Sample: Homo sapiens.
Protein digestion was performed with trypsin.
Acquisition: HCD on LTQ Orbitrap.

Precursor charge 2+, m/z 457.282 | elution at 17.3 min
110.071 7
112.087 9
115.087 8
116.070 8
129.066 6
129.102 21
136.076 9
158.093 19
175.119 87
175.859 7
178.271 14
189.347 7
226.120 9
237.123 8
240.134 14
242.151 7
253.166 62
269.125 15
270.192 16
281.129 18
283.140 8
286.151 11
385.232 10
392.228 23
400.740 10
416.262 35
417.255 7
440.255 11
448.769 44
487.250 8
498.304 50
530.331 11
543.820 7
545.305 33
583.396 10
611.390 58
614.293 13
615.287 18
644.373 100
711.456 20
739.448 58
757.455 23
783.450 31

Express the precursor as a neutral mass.
912.549 Da, which is the difference m/z − 1.00728 multiplied by 2.

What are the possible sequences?
LRVELQR (99%)

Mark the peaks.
{"immonium R-NH3": 112.087, "y(1)-NH3": 158.093, "y(1)": 175.119, "internal LQ": 242.151, "b(2)-NH3": 253.166, "b(2)": 270.192, "y(2)-NH3": 286.151, "y(6)-NH3(2+)": 392.228, "y(6)(2+)": 400.740, "y(3)": 416.262, "precursor-NH3(2+)": 448.769, "b(4)": 498.304, "y(4)": 545.305, "a(5)": 583.396, "b(5)": 611.390, "y(5)": 644.373, "a(6)": 711.456, "b(6)": 739.448, "y(6)-NH3": 783.450}

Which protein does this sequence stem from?
Leucine zipper putative tumor suppressor 2 (LZTS2, Q9BRK4), residues 578 to 584 (other genes whose proteins hold it: 1).

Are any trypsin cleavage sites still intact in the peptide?
The peptide has 1, after R2.